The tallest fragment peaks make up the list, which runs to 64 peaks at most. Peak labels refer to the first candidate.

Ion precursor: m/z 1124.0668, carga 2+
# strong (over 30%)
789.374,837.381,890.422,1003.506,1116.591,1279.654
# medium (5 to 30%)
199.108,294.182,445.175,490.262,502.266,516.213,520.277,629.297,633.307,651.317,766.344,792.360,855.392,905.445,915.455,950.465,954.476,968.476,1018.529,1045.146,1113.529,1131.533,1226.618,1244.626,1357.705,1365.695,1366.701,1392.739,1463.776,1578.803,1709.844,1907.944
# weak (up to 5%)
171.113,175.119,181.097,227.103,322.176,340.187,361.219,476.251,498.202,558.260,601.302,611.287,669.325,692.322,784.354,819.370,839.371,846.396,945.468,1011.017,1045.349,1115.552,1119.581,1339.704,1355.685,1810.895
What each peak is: 175.119 [y1]; 361.219 [y3]; 490.262 [y4]; 692.322 [y6]; 789.374 [y7]; 890.422 [y8]; 1003.506 [y9]; 1116.591 [y10]; 1279.654 [y11]; 1392.739 [y12]; 1463.776 [y13]; 1578.803 [y14]; 1709.844 [y15]; 1810.895 [y16]; 1907.944 [y17]; 954.476 [y17 2+]; 1011.017 [y18 2+]; 227.103 [b2]; 340.187 [b3]; 669.325 [b6]; 784.354 [b7]; 855.392 [b8]; 968.476 [b9]; 1131.533 [b10]; 1244.626 [b11]; 1357.705 [b12]; 945.468 [y17-H2O 2+]; 322.176 [b3-H2O]; 520.277 [b5-H2O]; 651.317 [b6-H2O]; 766.344 [b7-H2O]; 837.381 [b8-H2O]; 950.465 [b9-H2O]; 1113.529 [b10-H2O]; 1226.618 [b11-H2O]; 1339.704 [b12-H2O]; 199.108 [a2]; 1115.552 [p-NH3 2+]; 445.175 [int. PTMD]; 516.213 [int. PTMDA]; 629.297 [int. PTMDAI]
ID: EPLPTMDAIYLITPSDESVR, 99%
Modifications: none
Chemical formula: C99H159N23O34S
Precursor mass error: +2.2 ppm
Share of listed intensity explained: 85%
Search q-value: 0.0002
Protein match: Protein ROP (Rop, Q07327)
Residues: 77-96
Protein's organism: Drosophila melanogaster
Measured neutral mass: 2246.119 Da

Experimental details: Sample: Drosophila melanogaster. Sample details: strain: S2R+; material: cells; silac mix: Hakai knockdown (heavy) vs lacZ control knockdown (light), forward. Protease used: trypsin. MS/MS on Q Exactive Plus, fragmentation by HCD.